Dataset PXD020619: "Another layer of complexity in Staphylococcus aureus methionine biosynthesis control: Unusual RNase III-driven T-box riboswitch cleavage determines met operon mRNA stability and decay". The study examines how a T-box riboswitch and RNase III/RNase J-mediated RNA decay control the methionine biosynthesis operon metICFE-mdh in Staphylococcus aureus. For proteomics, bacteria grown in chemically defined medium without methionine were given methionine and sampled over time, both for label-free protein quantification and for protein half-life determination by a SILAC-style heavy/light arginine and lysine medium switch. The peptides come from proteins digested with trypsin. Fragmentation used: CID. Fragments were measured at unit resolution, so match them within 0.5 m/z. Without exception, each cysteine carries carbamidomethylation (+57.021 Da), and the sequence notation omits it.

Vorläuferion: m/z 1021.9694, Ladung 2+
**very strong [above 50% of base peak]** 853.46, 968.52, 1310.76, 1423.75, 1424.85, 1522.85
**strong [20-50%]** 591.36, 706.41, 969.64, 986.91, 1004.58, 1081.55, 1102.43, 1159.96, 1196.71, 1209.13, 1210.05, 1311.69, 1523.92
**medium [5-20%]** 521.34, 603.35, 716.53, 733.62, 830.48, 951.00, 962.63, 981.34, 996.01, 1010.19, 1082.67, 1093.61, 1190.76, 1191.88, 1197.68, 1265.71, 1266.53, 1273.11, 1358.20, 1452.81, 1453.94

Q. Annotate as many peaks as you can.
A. 521.34 = b5; 591.36 = y5; 603.35 = b6-17; 706.41 = y6; 716.53 = b7-17; 733.62 = b7; 830.48 = b8-17; 853.46 = y7; 962.63 = b9; 968.52 = y8; 969.64 = y8 13C; 1081.55 = y9; 1082.67 = y9 13C; 1190.76 = b11; 1191.88 = b11 13C; 1196.71 = y10; 1197.68 = y10 13C; 1310.76 = y11; 1311.69 = y11 13C; 1423.75 = y12; 1424.85 = y12 13C; 1452.81 = b13; 1453.94 = b13 13C; 1522.85 = y13; 1523.92 = y13 13C

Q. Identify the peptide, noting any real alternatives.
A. YGSNVVLNDIDFDFGDSR[Label:13C(6)15N(4)] (prob. 99%)

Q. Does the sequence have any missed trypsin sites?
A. No missed cleavages.

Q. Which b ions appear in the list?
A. b5, b7, b9, b11 and b13.

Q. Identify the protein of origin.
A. ABC transporter ATP-binding protein (NWMN_1867, A0A0H3K9G3), residues 10 to 27.

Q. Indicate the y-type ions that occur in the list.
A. y5, y6, y7, y8, y9, y10, y11, y12 and y13.